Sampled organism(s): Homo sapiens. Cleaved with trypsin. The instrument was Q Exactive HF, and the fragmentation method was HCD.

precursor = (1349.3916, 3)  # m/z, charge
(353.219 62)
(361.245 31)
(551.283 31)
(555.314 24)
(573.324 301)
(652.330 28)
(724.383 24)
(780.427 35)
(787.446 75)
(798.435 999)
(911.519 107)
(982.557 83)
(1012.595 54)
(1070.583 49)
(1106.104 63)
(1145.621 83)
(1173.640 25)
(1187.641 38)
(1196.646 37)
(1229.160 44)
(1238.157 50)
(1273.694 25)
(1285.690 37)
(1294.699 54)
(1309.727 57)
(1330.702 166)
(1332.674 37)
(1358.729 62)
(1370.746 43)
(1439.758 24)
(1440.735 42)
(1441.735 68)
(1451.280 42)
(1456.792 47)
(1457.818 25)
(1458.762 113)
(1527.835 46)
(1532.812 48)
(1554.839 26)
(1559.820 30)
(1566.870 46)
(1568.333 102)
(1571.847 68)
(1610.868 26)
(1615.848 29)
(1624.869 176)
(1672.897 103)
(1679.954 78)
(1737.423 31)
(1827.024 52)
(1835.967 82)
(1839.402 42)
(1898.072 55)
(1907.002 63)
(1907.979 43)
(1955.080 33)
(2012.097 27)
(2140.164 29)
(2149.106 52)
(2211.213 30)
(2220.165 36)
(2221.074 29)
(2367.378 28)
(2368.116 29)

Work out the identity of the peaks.
  361.245 y3
  573.324 y5
  798.435 y7
  911.519 y8
  982.557 y9
  1145.621 y10
  1273.694 y11
  1330.702 y12
  1458.762 y13
  1571.847 y14
  1672.897 y15
  1835.967 y16
  1907.002 y17
  2149.106 y20
  2220.165 y21
  787.446 b7
  1012.595 b9
  1370.746 b13
  1566.870 b15
  1679.954 b16
  1827.024 b17
  1898.072 b18
  1955.080 b19
  2012.097 b20
  2140.164 b21
  1070.583 b21(2+)
  2211.213 b22
  1106.104 b22(2+)
  1187.641 b23(2+)
  1238.157 b24(2+)
  1294.699 b25(2+)
  1358.729 b26(2+)
  1451.280 b28(2+)
  1532.812 b29(2+)
  1568.333 b30(2+)
  1624.869 b31(2+)
  1737.423 b33(2+)
  555.314 y5-18
  780.427 y7-18
  1440.735 y13-18
  1441.735 y13-17
  1554.839 y14-17
  353.219 b4-18
  1229.160 b24-18(2+)
  1285.690 b25-18(2+)
  1559.820 b30-17(2+)
  1615.848 b31-18(2+)
  551.283 internal PQPDL
  652.330 internal PQPDLT

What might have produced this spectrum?
GVTIPYRPKPSSSPVIFAGGQAYTIQGQYAIPQPDLTK 0.99